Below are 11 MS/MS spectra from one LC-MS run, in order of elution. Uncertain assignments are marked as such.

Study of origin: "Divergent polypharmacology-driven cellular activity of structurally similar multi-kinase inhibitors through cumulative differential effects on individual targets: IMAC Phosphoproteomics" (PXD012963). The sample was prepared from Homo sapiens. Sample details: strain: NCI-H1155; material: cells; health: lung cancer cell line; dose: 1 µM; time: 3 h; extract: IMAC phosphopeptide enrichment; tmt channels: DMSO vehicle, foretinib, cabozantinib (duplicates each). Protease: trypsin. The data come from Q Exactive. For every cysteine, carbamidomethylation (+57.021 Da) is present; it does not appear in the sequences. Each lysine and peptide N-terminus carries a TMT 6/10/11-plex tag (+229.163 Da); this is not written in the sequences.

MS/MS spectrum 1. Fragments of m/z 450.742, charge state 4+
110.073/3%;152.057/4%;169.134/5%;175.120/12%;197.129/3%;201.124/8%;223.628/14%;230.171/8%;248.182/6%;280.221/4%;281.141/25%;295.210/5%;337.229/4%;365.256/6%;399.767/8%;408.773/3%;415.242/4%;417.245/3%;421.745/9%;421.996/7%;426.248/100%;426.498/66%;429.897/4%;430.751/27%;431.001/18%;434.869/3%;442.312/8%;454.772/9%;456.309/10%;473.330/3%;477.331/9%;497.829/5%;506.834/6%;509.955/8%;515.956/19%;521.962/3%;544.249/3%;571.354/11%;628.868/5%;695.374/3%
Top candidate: KAAS(ph)LTEDRDR (strong); else KAASLT(ph)EDRDR (very weak)
The site of the modification is ambiguous.
Molecular formula: C66[13C]8H129N20[15N]2O27P
Bond coverage: 4 of 10
Protein match: Eukaryotic translation initiation factor 4 gamma 1 (EIF4G1, Q04637)
Position in protein: 1206-1216
Peak annotations (top candidate):
175.120	y1
223.628	y3^2
230.171	intact tag
281.141	y4^2
365.256	b3^2
399.767	b4-H3PO4^2
426.248	parent-H3PO4^4
426.498	parent-H3PO4^4 13C
456.309	b5-H3PO4^2
506.834	b6-H3PO4^2
544.249	y4-NH3
571.354	b7-H3PO4^2
628.868	b8-H3PO4^2

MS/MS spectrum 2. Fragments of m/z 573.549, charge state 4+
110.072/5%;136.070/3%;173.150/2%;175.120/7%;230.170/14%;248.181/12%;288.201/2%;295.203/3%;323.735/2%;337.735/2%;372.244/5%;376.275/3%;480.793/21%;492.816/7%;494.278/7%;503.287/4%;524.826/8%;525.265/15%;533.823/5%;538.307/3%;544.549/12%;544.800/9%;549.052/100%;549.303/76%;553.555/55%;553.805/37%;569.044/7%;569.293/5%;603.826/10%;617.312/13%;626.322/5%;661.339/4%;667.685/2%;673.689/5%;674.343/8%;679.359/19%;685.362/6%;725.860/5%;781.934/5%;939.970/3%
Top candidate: SKS(ph)EDMDNVQSKR (moderate); else S(ph)KSEDMDNVQSKR (very weak)
The site of the modification is ambiguous.
Protein match: Activating transcription factor 7-interacting protein 1 (ATF7IP, Q6VMQ6)
Position in protein: 557-569
Peak annotations (top candidate):
175.120	y1
230.170	intact tag
337.735	b2^2
372.244	b3-H3PO4^2
480.793	y6^2
494.278	b5-H3PO4^2
538.307	y7^2
549.052	parent-H3PO4^4
549.303	parent-H3PO4^4 13C
569.044	parent-H2O^4
569.293	parent-NH3^4
603.826	y8^2
617.312	b7-H3PO4^2
661.339	y9^2
674.343	b8-H3PO4^2
725.860	y10^2

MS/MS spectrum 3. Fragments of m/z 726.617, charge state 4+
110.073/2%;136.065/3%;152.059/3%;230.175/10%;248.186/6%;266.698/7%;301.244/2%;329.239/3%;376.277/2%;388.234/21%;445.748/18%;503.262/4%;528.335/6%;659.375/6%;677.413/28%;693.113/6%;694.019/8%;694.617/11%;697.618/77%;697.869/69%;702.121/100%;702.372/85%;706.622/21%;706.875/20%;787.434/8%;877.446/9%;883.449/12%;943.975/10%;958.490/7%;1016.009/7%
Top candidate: VQAMQIS(ph)SEKEEDDNEKR (weak); else VQAMQISS(ph)EKEEDDNEKR (weak)
The site of the modification is ambiguous.
Protein match: Protein CDV3 homolog (CDV3, Q9UKY7)
Position in protein: 100-117
Peak annotations (top candidate):
301.244	a1
329.239	b1
388.234	y4^2
445.748	y5^2
503.262	y6^2
528.335	b3
659.375	b4
702.121	parent-H3PO4^4
702.372	parent-H3PO4^4 13C
787.434	b5
958.490	b13-H3PO4^2
1016.009	b14-H3PO4^2

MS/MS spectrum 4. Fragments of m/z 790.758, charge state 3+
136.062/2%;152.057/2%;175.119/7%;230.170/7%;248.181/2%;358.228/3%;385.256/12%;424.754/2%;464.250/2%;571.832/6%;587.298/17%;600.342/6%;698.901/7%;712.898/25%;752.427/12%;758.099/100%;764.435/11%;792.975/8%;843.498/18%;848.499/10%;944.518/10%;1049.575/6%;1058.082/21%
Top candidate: QNDTPKGPQPPTVS(ph)PIR (strong); else QNDTPKGPQPPT(ph)VSPIR (very weak)
The site of the modification is ambiguous.
Molecular formula: C95[13C]8H171N26[15N]2O33P
Bond coverage: 7 of 16
Protein match: 28S rRNA (cytosine(4447)-C(5))-methyltransferase (NOP2, P46087)
Position in protein: 773-789
Peak annotations (top candidate):
175.119	y1
230.170	intact tag
358.228	b1
385.256	y3
424.754	y8-H3PO4^2
571.832	b6^2
587.298	b3
600.342	b7^2
712.898	b9^2
758.099	parent-H3PO4^3
792.975	y13-H3PO4^2
843.498	y14-H3PO4^2
848.499	y8-H3PO4
944.518	b14-H3PO4^2

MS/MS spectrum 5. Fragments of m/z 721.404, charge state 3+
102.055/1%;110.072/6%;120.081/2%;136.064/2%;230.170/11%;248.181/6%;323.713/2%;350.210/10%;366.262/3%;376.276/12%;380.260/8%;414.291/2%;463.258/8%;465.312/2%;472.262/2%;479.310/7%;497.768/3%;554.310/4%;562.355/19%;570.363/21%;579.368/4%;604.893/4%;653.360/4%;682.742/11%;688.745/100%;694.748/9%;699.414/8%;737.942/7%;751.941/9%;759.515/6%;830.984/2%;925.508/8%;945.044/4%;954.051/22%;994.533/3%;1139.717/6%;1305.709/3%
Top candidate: KTAPTLS(ph)PEHWK (very strong)
Molecular formula: C88[13C]12H160N20[15N]3O27P
Bond coverage: 6 of 11
Protein match: Chromosome alignment-maintaining phosphoprotein 1 (CHAMP1, Q96JM3)
Position in protein: 399-410
Peak annotations:
102.055	imm(E)
110.072	imm(H)
230.170	intact tag
350.210	y3^2
376.276	y1
380.260	b3^2
463.258	y5^2
479.310	b5^2
497.768	y6-H3PO4^2
554.310	y7-H3PO4^2
562.355	y2
570.363	b7-H3PO4^2
653.360	y9-H3PO4^2
688.745	parent-H3PO4^3
699.414	y3
751.941	b10-H3PO4^2
759.515	b3
925.508	y5
994.533	y6-H3PO4
1139.717	b7-H3PO4
1305.709	y9-H3PO4

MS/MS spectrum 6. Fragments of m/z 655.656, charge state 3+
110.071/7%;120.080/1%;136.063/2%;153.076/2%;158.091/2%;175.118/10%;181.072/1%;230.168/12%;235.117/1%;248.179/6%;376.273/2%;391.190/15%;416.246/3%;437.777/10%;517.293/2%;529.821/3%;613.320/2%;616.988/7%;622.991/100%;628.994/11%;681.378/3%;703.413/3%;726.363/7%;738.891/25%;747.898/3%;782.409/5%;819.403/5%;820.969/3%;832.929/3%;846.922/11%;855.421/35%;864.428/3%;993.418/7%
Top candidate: WTKPSS(ph)FSDSER (weak); else WTKPSSFS(ph)DSER (very weak); else WTKPS(ph)SFSDSER (very weak)
The site of the modification is ambiguous.
Protein match: LEM domain-containing protein 2 (LEMD2, Q8NC56)
Position in protein: 492-503
Peak annotations (top candidate):
120.080	imm(F)
158.091	y1-NH3
175.118	y1
230.168	intact tag
391.190	y3
416.246	b1
437.777	b3^2
517.293	b2
529.821	b5^2
613.320	b6^2
622.991	parent-H3PO4^3
681.378	b8-H3PO4^2
726.363	y11-H3PO4^2
738.891	b9-H3PO4^2
782.409	b10-H3PO4^2
846.922	b11-H3PO4^2
993.418	y9-H3PO4

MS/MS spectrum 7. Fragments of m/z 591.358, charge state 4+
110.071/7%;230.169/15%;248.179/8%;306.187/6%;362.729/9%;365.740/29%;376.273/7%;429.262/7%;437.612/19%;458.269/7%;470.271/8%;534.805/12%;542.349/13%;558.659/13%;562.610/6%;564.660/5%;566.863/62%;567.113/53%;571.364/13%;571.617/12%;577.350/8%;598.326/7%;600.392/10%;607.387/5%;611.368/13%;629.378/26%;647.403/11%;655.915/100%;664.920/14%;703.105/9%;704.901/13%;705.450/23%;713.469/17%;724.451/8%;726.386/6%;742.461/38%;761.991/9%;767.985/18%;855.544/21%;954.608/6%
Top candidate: AAGISLIVPGKS(ph)PTRK (very strong)
Molecular formula: C95[13C]12H188N24[15N]3O29P
Bond coverage: 8 of 15
Protein match: Rap1 GTPase-activating protein 1 (RAP1GAP, P47736)
Position in protein: 473-488
Peak annotations:
230.169	intact tag
365.740	y4^2
376.273	y1
429.262	b3
470.271	y8^3
542.349	b4
566.863	parent-H3PO4^4
567.113	parent-H3PO4^4 13C
607.387	y7-H3PO4^2
611.368	b5-H2O
629.378	b5
655.915	y8-H3PO4^2
704.901	y8^2
705.450	y9-H3PO4^2
724.451	b6-H2O
742.461	b6
761.991	y10-H3PO4^2
767.985	b12-H3PO4^2
855.544	b7
954.608	b8

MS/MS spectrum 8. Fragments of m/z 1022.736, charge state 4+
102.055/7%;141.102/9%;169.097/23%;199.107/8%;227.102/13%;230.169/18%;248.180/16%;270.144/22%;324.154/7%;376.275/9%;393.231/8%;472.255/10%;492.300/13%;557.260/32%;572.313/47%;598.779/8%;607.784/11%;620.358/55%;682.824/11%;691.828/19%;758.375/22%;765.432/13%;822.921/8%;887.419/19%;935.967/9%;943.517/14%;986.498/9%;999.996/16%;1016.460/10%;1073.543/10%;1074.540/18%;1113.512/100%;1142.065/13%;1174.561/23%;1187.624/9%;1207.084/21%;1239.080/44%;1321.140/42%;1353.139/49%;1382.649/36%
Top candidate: YVQPPEMIGPM(ox)RPEQFSDEVEPATPEEGEPATQR at M+1 (strong)
Molecular formula: C174[13C]4H273N44[15N]O61S2
Bond coverage: 17 of 33
Peak annotations:
102.055	imm(E)
141.102	internal PA-CO
169.097	internal PA
199.107	internal TP
227.102	internal PE
230.169	intact tag
270.144	internal PAT
324.154	internal PPE
393.231	b1
492.300	b2
557.260	y10^2
572.313	y5
598.779	y11-H2O^2
607.784	y11^2
620.358	b3
682.824	y13-H2O^2
691.828	y13^2
758.375	y7
822.921	b12^2
887.419	y8
935.967	b14^2
999.996	b15^2
1016.460	y9
1074.540	b7
1113.512	y10
1174.561	b18^2
1187.624	b8
1239.080	b19^2
1353.139	b21^2
1382.649	y13

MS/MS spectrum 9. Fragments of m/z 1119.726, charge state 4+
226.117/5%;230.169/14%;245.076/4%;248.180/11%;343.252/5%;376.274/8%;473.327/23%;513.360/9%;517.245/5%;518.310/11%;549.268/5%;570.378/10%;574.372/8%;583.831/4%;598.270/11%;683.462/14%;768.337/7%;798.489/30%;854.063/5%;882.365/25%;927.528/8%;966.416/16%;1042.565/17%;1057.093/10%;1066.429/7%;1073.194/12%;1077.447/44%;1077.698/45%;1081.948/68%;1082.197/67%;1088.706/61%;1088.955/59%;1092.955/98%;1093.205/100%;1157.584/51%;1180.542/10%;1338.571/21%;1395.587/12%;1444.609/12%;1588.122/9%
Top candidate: LGLGIDEDDPTADDTS(ph)AAVTEEM(ox)PPLEGDDDTSRMEEVD (very weak); else LGLGIDEDDPTADDTSAAVT(ph)EEM(ox)PPLEGDDDTSRMEEVD (very weak); else LGLGIDEDDPTADDT(ph)SAAVTEEM(ox)PPLEGDDDTSRMEEVD (very weak); else LGLGIDEDDPT(ph)ADDTSAAVTEEM(ox)PPLEGDDDTSRMEEVD (very weak)
The site of the modification is ambiguous.
Peak annotations (top candidate):
230.169	intact tag
343.252	b1
513.360	b3
570.378	b4
683.462	b5
798.489	b6
927.528	b7
966.416	y8
1042.565	b8
1157.584	b9

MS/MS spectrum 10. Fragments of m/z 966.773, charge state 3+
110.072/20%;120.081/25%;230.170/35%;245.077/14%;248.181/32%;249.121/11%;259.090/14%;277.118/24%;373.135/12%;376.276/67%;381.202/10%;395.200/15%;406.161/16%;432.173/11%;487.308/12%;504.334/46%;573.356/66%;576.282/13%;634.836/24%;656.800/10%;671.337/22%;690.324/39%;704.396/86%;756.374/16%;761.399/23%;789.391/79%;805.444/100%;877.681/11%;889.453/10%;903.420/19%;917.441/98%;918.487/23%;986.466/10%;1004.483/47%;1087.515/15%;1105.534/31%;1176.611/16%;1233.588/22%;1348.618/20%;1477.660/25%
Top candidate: WCNVQSTQDEFEELTMS(ph)QK (very strong)
Molecular formula: C115[13C]8H191N28[15N]2O44PS2
Bond coverage: 12 of 18
Protein match: Deoxycytidine kinase (DCK, P27707)
Position in protein: 58-76
Peak annotations:
120.081	imm(F)
230.170	intact tag
245.077	internal DE
259.090	internal EE
277.118	internal EF
373.135	internal QDE
376.276	y1
406.161	internal EFE
432.173	internal STQD
487.308	y2-NH3
504.334	y2
573.356	y3-H3PO4
576.282	b2
671.337	y3
690.324	b3
704.396	y4-H3PO4
761.399	a4
789.391	b4
805.444	y5-H3PO4
903.420	y5
986.466	b6-H2O
1004.483	b6
1087.515	b7-H2O
1105.534	b7
1176.611	y8-H3PO4
1233.588	b8
1348.618	b9
1477.660	b10

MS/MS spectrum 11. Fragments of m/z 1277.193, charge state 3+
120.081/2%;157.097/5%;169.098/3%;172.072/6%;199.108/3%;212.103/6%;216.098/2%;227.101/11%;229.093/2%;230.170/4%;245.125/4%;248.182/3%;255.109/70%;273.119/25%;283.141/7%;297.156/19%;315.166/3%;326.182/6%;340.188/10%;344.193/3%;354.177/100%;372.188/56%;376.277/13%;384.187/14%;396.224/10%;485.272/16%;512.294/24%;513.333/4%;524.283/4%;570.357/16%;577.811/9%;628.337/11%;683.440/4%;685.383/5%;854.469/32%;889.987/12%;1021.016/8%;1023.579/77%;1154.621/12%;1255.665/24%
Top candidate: GDM(ox)S(ph)DEDDENEFFDAPEIIT(ph)MPENLGHK (weak)
Peak annotations:
120.081	imm(F)
230.170	intact tag
340.188	internal PEI
376.277	y1
512.294	y7^2
513.333	y2
570.357	y3
577.811	y8^2
683.440	y4
1023.579	y7
1154.621	y8